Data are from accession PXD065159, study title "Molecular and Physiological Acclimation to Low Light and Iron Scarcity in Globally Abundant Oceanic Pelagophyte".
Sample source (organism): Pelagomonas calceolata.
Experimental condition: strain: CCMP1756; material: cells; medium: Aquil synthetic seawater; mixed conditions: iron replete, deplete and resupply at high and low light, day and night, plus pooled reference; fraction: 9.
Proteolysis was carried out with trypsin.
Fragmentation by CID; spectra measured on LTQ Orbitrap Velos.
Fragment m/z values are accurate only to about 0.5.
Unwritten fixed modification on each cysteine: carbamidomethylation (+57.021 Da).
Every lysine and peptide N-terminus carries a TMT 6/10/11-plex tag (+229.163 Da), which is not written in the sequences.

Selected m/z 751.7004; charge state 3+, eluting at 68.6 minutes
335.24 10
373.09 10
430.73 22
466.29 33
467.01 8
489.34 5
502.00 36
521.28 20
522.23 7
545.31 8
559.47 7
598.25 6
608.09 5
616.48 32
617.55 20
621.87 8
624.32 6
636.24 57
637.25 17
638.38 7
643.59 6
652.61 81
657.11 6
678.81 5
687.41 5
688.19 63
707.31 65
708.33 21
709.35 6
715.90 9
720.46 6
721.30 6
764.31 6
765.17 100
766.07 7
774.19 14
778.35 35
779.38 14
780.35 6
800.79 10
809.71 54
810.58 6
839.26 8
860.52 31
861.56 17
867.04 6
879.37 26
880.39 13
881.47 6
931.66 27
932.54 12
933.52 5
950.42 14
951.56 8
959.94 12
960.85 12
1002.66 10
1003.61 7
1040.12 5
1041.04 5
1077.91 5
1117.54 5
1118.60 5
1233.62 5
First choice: TTLAMLAADDAATAADWCR
Confidence: 0.99
Other candidates: none found
Mods: only the fixed ones | Formula: C92[13C]4H154N25[15N]O32S2 | Theoretical neutral mass: 2252.0768 Da | Precursor mass error: +1.1 ppm | Explained intensity: 81% | Bond coverage: 14 of 18 | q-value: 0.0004 | Observed mass: 2252.079 Da
Peak annotations: 335.24 = y2, 430.73 = b6 2+, 466.29 = b7 2+, 502.00 = b8 2+, 521.28 = y3, 522.23 = y3 M+1, 545.31 = b3, 559.47 = b9 2+, 616.48 = b4, 636.24 = y4, 637.25 = y4 M+1, 652.61 = b11 2+, 688.19 = b12 2+, 707.31 = y5, 708.33 = y5 M+1, 765.17 = b14-H2O 2+, 774.19 = b14 2+, 778.35 = y6, 779.38 = y6 M+1, 809.71 = b15 2+, 860.52 = b6, 861.56 = b6 M+1, 867.04 = b16 2+, 879.37 = y7, 880.39 = y7 M+1, 931.66 = b7, 932.54 = b7 M+1, 950.42 = y8, 951.56 = y8 M+1, 959.94 = b17 2+, 1002.66 = b8, 1003.61 = b8 M+1, 1040.12 = b18 2+, 1117.54 = b9